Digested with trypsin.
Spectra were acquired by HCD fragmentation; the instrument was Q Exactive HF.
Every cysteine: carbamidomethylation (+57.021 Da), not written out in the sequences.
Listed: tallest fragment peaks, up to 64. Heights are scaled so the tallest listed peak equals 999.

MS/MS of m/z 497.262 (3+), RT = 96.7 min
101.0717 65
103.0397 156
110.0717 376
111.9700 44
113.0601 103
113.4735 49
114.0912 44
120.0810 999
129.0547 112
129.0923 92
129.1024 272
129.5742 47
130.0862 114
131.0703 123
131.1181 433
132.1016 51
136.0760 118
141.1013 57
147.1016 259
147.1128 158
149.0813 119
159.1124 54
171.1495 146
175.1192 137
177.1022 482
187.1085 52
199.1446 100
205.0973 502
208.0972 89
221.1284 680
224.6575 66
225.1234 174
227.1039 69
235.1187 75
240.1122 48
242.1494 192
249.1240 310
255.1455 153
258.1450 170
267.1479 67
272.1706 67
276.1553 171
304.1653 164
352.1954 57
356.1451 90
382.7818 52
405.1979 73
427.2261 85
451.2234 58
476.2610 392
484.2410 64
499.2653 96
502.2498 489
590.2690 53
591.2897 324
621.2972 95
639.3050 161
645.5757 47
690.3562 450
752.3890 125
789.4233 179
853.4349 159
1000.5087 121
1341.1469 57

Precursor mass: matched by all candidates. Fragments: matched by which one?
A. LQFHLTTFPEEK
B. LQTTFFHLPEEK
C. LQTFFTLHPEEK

C, i.e. LQTFFTLHPEEK.

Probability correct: 99%
Fragment annotation: y1 (147.1128) | y2 (276.1553) | y3 (405.1979) | y4 (502.2498) | y5 (639.3050) | y6 (752.3890) | y7 (853.4349) | y7^2+ (427.2261) | y8 (1000.5087) | b2 (242.1494) | y1-H2O (129.1024) | y1-NH3 (130.0862) | y2-H2O (258.1450) | y2-H2O^2+ (129.5742) | y4-H2O (484.2410) | y5-H2O (621.2972) | b2-NH3 (225.1234) | internal TLH (352.1954) | internal PEE (356.1451) | internal FTLH (499.2653) | Q immonium (101.0717) | H immonium (110.0717) | F immonium (120.0810)
Further peaks fit a co-eluting peptide: GFVVDGFPR/2 at m/z 497.26, with y1 (175.1192) | b2 (205.0973) | y2 (272.1706) | b3 (304.1653) | y4 (476.2610) | y5 (591.2897) | y6 (690.3562) | y7 (789.4233)